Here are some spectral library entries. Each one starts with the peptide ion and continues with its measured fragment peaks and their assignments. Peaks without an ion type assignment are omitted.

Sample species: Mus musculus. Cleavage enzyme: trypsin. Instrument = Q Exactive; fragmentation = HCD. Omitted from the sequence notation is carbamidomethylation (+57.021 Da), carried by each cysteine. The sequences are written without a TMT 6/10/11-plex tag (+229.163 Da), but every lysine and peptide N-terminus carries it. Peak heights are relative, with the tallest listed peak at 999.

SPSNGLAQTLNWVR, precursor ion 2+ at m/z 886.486
101.0712 36 Imm-Q
158.0921 55 y(1)-NH3
159.0914 176 Imm-W
175.1187 407 y(1)
200.1026 39 int(AQ)
230.1699 999 intact tag
257.1602 62 y(2)-NH3
273.1344 36 int(NW-CO)
274.1869 54 y(2)
289.2068 418 a(1)
301.1292 39 int(NW)
317.2017 615 b(1)
443.2401 42 y(3)-NH3
460.2661 65 y(3)
501.2864 43 b(3)
557.2802 63 y(4)-NH3
574.3081 54 y(4)
615.3286 74 b(4)
672.3502 131 b(5)
687.3923 62 y(5)
757.4398 72 a(6)
785.4342 166 b(6)
788.4396 73 y(6)
856.4714 139 b(7)
877.4804 91 parent-H2O²⁺
916.4992 81 y(7)
984.5296 89 b(8)
987.5355 151 y(8)
1085.5779 56 b(9)
1100.6198 38 y(9)
1157.6404 119 y(10)
1198.6617 37 b(10)
1271.6840 75 y(11)
1312.7057 78 b(11)
1358.7164 88 y(12)
1438.7433 43 y(13)-NH3
1455.7686 533 y(13)
Match confidence: almost certain

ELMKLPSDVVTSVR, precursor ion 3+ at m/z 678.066
102.0552 119 Imm-E
158.0922 107 y(1)-NH3
175.1187 537 y(1)
230.1698 999 intact tag
257.1604 65 y(2)-NH3
300.1182 69 int(PSD)
331.2171 136 a(1)
359.2121 218 b(1)
444.3015 64 a(2)
472.2964 143 b(2)
480.8004 356 b(4)²⁺
537.3425 318 b(5)²⁺
561.3345 65 y(5)
603.3357 84 b(3)
660.4022 349 y(6)
672.0628 55 parent-H2O³⁺
686.8977 674 b(8)²⁺
736.4323 240 b(9)²⁺
780.9514 69 y(12)²⁺
785.9662 116 b(10)²⁺
827.4869 56 b(11)-H2O²⁺
837.4926 99 y(13)²⁺
862.4620 64 y(8)
959.5140 402 y(9)
1072.5991 115 y(10)
Match confidence: almost certain

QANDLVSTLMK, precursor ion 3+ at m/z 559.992
101.0713 30 Imm-Q
104.0531 24 Imm-M
161.0919 23 int(ST-CO)
171.0761 40 int(ST-H2O)
187.1439 80 int(TL-CO)
189.0868 27 int(ST)
197.1282 22 int(TL-H2O)
215.1384 35 int(TL)
230.0769 23 int(ND)
230.1700 405 intact tag
330.2342 20 a(1)
358.2285 121 b(1)
376.2753 573 y(1)
429.2656 77 b(2)
507.3158 599 y(2)
543.3076 84 b(3)
620.3994 138 y(3)
641.3079 20 b(4)-NH3
658.3347 999 b(4)
721.4473 55 y(4)
743.4250 32 a(5)
771.4188 388 b(5)
808.4801 114 y(5)
870.4874 54 b(6)
939.5085 41 b(7)-H2O
1040.5571 30 b(8)-H2O
Match confidence: almost certain

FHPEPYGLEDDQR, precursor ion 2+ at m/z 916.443
110.0714 185 Imm-H
112.0870 31 Imm-R-NH3
136.0755 20 Imm-Y
157.1081 24 y(1)-H2O
158.0921 33 y(1)-NH3
175.1187 165 y(1)
199.1074 29 int(PE-CO)
227.1022 56 int(PE)
230.1699 512 intact tag
233.1281 45 int(PY-CO)
235.1185 81 int(HP)
261.1230 24 int(PY)
285.1664 55 y(2)-H2O
286.1504 108 y(2)-NH3
303.1769 999 y(2)
318.1432 43 int(PYG)
346.1504 99 int(HPE-H2O)
349.2431 257 a(1)
364.1604 22 int(HPE)
377.2379 636 b(1)
418.2037 146 y(3)
431.2283 24 int(PYGL)
486.3018 311 a(2)
514.2969 477 b(2)
533.2308 68 y(4)
560.2710 30 int(PYGLE)
611.3508 19 b(3)
675.2970 38 int(PYGLED)
712.3959 64 a(4)
719.3225 30 y(12)-H2O²⁺
740.3913 158 b(4)
832.3776 48 y(7)
995.4429 23 y(8)
1074.4832 19 y(9)-H2O
1075.4700 21 y(9)-NH3
1092.4938 305 y(9)
1203.5229 22 y(10)-H2O
1221.5378 39 y(10)
1318.5892 429 y(11)
1414.6803 29 b(10)
1455.6493 68 y(12)
1529.7080 66 b(11)
Match confidence: almost certain